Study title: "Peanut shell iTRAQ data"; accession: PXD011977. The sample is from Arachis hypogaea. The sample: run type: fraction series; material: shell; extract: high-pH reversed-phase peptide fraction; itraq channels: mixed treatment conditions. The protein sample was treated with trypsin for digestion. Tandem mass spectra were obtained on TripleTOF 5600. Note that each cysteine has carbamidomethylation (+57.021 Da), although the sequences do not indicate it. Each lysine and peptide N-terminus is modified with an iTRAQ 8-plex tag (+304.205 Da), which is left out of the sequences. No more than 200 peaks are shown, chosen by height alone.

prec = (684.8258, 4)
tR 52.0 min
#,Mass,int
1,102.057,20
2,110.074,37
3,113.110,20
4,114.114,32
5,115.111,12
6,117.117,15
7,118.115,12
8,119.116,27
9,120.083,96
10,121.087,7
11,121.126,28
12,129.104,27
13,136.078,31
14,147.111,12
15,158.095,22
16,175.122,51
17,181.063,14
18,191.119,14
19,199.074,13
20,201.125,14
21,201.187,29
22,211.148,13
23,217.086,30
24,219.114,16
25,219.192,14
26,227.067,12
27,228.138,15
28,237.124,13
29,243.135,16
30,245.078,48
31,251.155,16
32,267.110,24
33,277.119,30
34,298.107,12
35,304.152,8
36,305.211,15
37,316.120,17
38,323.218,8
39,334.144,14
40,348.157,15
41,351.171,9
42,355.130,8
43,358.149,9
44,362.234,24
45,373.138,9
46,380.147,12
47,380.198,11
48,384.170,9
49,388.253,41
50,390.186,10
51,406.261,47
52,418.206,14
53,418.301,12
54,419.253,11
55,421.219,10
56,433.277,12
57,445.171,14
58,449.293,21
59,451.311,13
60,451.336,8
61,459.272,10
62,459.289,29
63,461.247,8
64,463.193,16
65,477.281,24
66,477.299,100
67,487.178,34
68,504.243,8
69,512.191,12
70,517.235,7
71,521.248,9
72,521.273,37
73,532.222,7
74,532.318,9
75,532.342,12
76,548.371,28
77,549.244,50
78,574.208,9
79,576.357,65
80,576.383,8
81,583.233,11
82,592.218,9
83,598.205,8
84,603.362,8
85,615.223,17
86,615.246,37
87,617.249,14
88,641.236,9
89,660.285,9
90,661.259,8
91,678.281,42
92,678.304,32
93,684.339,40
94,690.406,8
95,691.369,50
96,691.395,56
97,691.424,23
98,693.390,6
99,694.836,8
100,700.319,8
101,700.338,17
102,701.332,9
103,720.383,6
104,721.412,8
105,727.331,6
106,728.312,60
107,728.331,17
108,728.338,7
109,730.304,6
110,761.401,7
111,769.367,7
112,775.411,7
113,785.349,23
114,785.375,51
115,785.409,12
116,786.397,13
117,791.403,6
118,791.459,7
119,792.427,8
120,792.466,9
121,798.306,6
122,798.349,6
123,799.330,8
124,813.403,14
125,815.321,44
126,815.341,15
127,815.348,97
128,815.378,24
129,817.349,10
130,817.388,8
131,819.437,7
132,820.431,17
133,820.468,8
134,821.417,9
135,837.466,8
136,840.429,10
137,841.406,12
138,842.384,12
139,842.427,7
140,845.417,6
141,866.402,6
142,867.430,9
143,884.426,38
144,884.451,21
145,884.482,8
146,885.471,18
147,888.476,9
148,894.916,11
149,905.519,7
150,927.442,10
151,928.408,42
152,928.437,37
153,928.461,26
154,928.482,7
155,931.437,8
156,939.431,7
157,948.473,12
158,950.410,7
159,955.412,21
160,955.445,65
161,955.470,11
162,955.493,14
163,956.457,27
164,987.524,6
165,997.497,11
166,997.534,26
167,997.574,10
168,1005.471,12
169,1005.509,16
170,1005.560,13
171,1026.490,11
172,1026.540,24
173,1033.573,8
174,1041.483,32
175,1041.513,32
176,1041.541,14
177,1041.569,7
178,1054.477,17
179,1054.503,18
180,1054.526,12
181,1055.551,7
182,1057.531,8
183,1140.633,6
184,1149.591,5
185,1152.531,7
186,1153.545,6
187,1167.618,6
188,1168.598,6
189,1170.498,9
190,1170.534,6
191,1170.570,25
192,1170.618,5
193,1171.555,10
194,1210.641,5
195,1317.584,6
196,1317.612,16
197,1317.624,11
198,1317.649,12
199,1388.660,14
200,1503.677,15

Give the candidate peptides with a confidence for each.
TAVDEQGVEDAFELLHEMNER, probability 0.99

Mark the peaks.
y(1) (175.122); y(3) (418.206); y(4) (549.244); y(5) (678.281); y(6) (815.348); y(7) (928.437); y(8) (1041.513); y(9) (1170.570); y(10) (1317.612); y(11) (1388.660); y(11)(2+) (694.836); y(12) (1503.677); y(14)(2+) (866.402); y(15)(2+) (894.916); b(1) (406.261); b(2) (477.299); b(3) (576.357); b(4) (691.395); b(5) (820.431); b(7) (1005.509); y(1)-NH3 (158.095); y(4)-NH3 (532.222); y(5)-H2O (660.285); y(5)-NH3 (661.259); y(6)-NH3 (798.306); y(9)-H2O (1152.531); b(2)-H2O (459.289); a(3) (548.371); internal-AFE (348.157); internal-HEMN (512.191); imm H (110.074); whole tag (305.211); reporter (113.110); reporter (114.114); reporter (115.111); reporter (117.117); reporter (118.115); reporter (119.116)

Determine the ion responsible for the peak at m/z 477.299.
m/z 477.299: b(2), the first 2 residues (TA), charge 1+.